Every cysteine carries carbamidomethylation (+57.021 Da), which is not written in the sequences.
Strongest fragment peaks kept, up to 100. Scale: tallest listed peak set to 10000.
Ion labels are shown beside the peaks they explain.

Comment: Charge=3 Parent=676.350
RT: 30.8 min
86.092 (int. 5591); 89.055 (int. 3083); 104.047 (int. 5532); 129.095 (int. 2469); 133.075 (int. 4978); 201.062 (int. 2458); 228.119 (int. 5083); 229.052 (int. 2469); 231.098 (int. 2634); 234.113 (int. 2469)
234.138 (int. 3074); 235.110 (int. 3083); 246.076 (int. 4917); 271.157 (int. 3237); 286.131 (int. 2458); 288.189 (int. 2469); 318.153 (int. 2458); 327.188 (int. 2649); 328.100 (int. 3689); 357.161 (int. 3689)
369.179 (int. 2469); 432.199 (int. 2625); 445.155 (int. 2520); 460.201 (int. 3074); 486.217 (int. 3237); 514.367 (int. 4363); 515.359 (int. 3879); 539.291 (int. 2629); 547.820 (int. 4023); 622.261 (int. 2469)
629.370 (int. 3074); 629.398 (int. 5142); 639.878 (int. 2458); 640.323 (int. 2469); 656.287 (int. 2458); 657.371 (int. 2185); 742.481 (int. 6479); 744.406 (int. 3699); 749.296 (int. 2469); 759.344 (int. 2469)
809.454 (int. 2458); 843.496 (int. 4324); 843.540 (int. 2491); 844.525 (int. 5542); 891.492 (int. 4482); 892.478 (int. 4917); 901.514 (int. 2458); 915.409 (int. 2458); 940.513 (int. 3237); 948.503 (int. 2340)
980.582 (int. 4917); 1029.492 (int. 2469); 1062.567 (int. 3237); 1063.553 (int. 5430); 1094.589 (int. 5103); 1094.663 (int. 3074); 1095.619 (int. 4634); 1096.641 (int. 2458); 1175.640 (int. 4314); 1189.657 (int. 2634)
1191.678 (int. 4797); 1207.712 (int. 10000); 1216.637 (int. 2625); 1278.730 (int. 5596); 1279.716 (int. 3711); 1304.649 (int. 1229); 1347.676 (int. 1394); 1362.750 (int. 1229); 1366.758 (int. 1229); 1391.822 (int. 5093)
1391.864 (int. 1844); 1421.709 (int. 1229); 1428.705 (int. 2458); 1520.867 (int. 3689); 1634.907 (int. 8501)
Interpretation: no reliable match
Observed mass: 2026.028 Da

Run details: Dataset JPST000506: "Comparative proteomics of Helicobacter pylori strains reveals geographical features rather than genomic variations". Recorded for this sample: organism: Helicobacter pylori. The proteins underwent trypsin digestion.